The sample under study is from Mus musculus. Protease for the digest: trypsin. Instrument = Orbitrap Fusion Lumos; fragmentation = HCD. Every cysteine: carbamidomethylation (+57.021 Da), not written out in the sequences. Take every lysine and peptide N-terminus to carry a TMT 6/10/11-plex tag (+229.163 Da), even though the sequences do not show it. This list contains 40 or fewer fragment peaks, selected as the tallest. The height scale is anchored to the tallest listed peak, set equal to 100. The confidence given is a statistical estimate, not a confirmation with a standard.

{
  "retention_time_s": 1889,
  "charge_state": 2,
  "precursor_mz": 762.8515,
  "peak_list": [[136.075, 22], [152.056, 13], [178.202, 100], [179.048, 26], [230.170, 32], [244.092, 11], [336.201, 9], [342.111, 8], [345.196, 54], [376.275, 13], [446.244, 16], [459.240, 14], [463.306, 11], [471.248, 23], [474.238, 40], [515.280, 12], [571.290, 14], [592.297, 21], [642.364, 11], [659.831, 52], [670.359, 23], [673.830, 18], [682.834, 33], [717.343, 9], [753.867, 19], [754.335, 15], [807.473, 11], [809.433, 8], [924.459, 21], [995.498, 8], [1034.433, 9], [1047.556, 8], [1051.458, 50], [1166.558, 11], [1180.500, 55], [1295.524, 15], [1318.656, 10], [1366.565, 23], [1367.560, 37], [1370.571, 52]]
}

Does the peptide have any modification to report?
No, there is none to report.

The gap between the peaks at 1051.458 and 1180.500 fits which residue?
Subtraction gives 129.042, which matches the residue mass of glutamate (E) (129.043).

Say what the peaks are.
{"179.048": "y1 +C", "342.111": "y2 +Y", "1051.458": "y9", "1180.500": "y10 +E", "345.196": "b1 +D", "474.238": "b2 +E", "571.290": "b3 +P", "670.359": "b4 +V", "471.248": "b6^2+ +RD", "592.297": "b9^2+ +ANG", "673.830": "b10^2+ +Y", "1034.433": "y9-NH3", "809.433": "b5-NH3", "924.459": "b6-NH3", "995.498": "b7-NH3", "1166.558": "b9-NH3", "446.244": "a2", "642.364": "a4", "754.335": "p-NH3^2+", "136.075": "Y immonium", "230.170": "whole tag"}

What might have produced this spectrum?
#1 DEPVRDANGYC	99%